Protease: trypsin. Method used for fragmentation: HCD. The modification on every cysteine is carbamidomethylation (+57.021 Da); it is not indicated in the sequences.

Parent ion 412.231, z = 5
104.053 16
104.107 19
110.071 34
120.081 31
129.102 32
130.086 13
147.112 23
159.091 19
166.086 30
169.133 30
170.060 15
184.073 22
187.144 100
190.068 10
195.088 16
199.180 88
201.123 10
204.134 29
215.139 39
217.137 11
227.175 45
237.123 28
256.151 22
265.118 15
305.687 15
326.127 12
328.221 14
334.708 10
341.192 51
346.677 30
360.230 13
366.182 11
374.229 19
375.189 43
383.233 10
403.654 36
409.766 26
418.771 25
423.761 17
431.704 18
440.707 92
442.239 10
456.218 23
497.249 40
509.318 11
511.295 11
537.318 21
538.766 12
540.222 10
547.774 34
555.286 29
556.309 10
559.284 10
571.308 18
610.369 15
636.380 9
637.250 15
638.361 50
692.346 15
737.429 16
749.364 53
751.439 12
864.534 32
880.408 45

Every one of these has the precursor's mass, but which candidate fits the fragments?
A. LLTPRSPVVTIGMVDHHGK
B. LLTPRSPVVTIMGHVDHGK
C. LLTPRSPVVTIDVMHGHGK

Answer: B, LLTPRSPVVTIMGHVDHGK.

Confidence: 99%
Explained peaks: 104.053 (imm M); 110.071 (imm H); 129.102 (y1-18); 130.086 (y1-17); 147.112 (y1); 187.144 (int LT-28); 195.088 (int GH); 199.180 (a2); 201.123 (int VT); 204.134 (y2); 215.139 (int LT); 227.175 (b2); 326.127 (int MGH); 328.221 (b3); 334.708 (b6^2); 341.192 (y3); 346.677 (y6^2); 366.182 (y7-18^2); 374.229 (b7-18^2); 375.189 (y7^2); 383.233 (b7^2); 423.761 (b8-18^2); 431.704 (y8-18^2); 440.707 (y8^2); 442.239 (int TPRS); 456.218 (y4); 497.249 (y9^2); 538.766 (y10-18^2); 547.774 (y10^2); 555.286 (y5); 636.380 (int PRSPVV); 692.346 (y6); 749.364 (y7); 864.534 (b8); 880.408 (y8)